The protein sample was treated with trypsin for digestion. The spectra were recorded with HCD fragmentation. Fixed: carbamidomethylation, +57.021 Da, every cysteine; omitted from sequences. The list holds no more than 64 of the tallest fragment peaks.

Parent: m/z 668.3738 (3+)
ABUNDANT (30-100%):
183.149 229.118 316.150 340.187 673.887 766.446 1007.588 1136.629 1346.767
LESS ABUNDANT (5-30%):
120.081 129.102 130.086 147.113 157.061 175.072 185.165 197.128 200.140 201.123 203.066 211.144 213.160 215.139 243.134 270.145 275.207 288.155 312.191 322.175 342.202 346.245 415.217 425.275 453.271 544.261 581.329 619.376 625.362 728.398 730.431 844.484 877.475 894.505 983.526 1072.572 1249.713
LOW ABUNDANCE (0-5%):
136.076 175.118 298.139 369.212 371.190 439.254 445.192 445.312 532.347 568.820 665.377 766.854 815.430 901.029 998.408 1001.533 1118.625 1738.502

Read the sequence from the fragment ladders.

For the precursor at m/z 668.3738 in charge state 3+, the neutral mass is 2002.100 Da.

Series: y; read from: C-terminus; start: water plus a proton (19.018):
y1 147.113: +128.095 = K
y2 275.207: +128.094 = K
y3 346.245: +71.038 = A
y4 445.312: +99.067 = V
y5 532.347: +87.035 = S
y6 619.376: +87.029 = S
y7 766.446: +147.070 = F
y8 894.505: +128.059 = Q
y9 1007.588: +113.083 = L/I
y10 1136.629: +129.041 = E
y11 1249.713: +113.084 = L/I
y12 1346.767: +97.054 = P
From the final y ion to the full peptide (MH+): 656.34 = an unread stretch

b series, reading in from the N-terminus, initial value a proton (1.007):
b2 203.066: +202.059 = maybe A + M, or D + S; order not shown
b3 316.150: +113.084 = L/I
b4 415.217: +99.067 = V
b5 544.261: +129.044 = E

Between the cleavages of b 544.261 and y 1346.767, by the precursor mass: 113.09 = L/I

From these steps alone: (202.059 Da)LVELPLELQFSSVAKK. I and L are not distinguished.

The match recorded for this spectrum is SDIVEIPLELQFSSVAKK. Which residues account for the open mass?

202.059 Da is SD, whose residues add up to 202.059.
Its calculated mass is 2002.099 Da, and the precursor gives 2002.100.

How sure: 99%
Annotation:
120.08	imm(F)
129.10	y1-H2O
130.09	y1-NH3
147.11	y1
175.07	a2
183.15	int. IP-CO
185.17	int. IV-CO
200.14	int. AK
201.12	int. DI-CO
203.07	b2
211.14	int. IP
213.16	int. IV
215.14	int. EI-CO
229.12	int. DI
243.13	int. EI
275.21	y2
288.16	a3
298.14	b3-H2O
316.15	b3
322.18	int. EIP-H2O
340.19	int. EIP
342.20	int. IVE
346.25	y3
371.19	int. ELQ
415.22	b4
439.25	int. VEIP
445.31	y4
453.27	int. EIPL
532.35	y5
544.26	b5
568.82	y10 2+
581.33	int. PLELQ
619.38	y6
625.36	y11 2+
665.38	y12-NH3 2+
673.89	y12 2+
728.40	int. PLELQF
730.43	y13 2+
766.45	y7
844.48	y15 2+
877.48	y8-NH3
894.51	y8
901.03	y16 2+
1007.59	y9
1118.63	y10-H2O
1136.63	y10
1249.71	y11
1346.77	y12